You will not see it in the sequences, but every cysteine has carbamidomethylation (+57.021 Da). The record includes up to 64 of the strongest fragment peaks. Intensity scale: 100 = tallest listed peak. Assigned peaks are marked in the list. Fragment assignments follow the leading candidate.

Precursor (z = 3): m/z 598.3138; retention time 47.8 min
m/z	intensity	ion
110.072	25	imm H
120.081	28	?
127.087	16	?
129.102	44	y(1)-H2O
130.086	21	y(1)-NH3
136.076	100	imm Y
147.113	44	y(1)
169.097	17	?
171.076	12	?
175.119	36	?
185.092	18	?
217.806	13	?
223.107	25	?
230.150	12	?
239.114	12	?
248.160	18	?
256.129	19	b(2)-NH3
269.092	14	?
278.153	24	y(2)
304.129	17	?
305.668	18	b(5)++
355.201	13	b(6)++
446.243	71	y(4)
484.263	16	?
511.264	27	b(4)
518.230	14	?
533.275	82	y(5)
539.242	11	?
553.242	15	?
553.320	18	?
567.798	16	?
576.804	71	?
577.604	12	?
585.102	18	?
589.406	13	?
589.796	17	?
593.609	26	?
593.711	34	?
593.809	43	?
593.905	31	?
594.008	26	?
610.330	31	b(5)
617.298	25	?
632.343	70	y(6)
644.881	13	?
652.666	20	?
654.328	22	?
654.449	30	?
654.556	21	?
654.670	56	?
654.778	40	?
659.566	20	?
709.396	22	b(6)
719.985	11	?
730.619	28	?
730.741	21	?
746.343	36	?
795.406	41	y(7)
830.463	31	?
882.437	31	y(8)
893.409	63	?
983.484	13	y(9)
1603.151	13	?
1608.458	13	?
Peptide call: [+43.0058]-TKTHVVTTSYVSPAMK
Posterior probability: 25%
Alternative assignments: other (75%)

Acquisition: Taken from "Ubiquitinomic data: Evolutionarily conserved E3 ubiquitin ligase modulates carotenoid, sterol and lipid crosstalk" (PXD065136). Sample source (organism): Phaffia rhodozyma. Recorded for this sample: strain: CBS 6938; genotype: wild type; material: cells; time: 12 h culture; extract: K-ε-GG ubiquitin remnant peptide enrichment. The proteins had been digested by trypsin. Run on Q Exactive HF-X, fragmented with HCD.